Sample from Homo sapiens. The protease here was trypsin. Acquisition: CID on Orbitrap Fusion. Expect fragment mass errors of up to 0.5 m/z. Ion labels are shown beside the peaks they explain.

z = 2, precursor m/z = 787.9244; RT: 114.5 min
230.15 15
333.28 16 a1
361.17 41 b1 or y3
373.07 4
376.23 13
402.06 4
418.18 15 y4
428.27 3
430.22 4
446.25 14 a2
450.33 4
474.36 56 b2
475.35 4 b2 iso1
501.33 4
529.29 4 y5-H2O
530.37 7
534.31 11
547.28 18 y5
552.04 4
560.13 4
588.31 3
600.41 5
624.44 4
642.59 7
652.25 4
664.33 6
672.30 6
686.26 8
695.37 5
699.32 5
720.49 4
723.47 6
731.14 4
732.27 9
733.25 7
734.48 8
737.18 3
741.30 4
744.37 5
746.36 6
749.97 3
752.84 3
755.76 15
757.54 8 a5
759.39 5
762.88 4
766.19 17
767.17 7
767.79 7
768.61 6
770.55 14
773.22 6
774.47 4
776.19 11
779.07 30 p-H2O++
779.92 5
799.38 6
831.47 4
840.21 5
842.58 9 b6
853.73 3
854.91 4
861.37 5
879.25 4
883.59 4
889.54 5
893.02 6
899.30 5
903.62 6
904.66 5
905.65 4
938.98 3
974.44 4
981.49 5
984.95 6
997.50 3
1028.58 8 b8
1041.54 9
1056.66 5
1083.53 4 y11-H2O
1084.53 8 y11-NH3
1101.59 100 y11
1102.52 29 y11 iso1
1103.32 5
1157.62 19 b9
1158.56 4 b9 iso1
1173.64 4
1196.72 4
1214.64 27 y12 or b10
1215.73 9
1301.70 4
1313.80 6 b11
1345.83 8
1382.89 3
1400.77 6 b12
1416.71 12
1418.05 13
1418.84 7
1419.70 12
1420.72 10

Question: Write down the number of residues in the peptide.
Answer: Its length is 13 residues.

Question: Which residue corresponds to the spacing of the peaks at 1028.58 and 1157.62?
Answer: The spacing comes out at 129.04. That corresponds to glutamate (E), residue mass 129.04.

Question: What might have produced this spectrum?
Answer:
#1 [+229.1629]-MLPTLGGEEGVSR (confident, 99%)

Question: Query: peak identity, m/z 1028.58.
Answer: The ion at m/z 1028.58 is b8, corresponding to the first 8 residues (MLPTLGGE), charge 1+.

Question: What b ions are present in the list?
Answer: b2, b6, b8, b9, b11 and b12.